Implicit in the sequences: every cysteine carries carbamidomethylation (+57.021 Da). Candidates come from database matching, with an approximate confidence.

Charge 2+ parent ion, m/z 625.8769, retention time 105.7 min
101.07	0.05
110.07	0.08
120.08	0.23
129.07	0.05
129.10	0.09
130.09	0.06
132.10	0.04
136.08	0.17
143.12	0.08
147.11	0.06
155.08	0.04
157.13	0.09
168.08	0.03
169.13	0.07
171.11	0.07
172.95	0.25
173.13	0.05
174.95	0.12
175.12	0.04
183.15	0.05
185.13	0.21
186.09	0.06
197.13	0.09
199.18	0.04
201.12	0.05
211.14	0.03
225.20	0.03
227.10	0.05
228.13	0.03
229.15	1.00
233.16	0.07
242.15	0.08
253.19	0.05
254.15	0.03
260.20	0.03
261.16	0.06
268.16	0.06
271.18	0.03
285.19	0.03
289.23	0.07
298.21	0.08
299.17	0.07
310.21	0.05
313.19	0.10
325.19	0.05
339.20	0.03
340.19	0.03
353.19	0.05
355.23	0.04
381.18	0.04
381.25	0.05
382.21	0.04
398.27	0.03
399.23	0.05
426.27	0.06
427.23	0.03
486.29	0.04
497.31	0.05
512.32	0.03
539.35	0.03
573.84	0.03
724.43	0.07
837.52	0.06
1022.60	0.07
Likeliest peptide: IALLGAAGGIGQPL (very strong)
Modified residues: none
Theoretical neutral mass: 1249.7394 Da
Precursor error: -0.1 ppm
Intensity explained: 44%
Cleavages seen: 7 of 13
Species: Brugia malayi
Measured neutral mass: 1249.739 Da
Cleavage: one end was not made by the enzyme
Residues whose order the peaks leave open: I1-A2, L4-A6, A7-G9, G11-Q12
Matched peaks:
- 132.10: y(1)
- 229.15: y(2)
- 185.13: b(2)
- 298.21: b(3)
- 539.35: b(6)
- 724.43: b(9)
- 837.52: b(10)
- 1022.60: b(12)
- 211.14: y(2)-H2O
- 339.20: y(3)-H2O
- 340.19: y(3)-NH3
- 157.13: a(2)
- 186.09: internal AGG
- 228.13: internal GGI
- 242.15: internal LGA
- 299.17: internal IGQ
- 313.19: internal LGAA
- 355.23: internal ALLG
- 101.07: immonium Q

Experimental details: Sample: Brugia malayi. Recorded for this sample: material: microfilariae; time: microfilariae; treatment: PNGase F deglycosylation in 18O water; extract: total tryptic peptides (no enrichment). Proteins were digested with trypsin. Instrument = Q Exactive; fragmentation = HCD.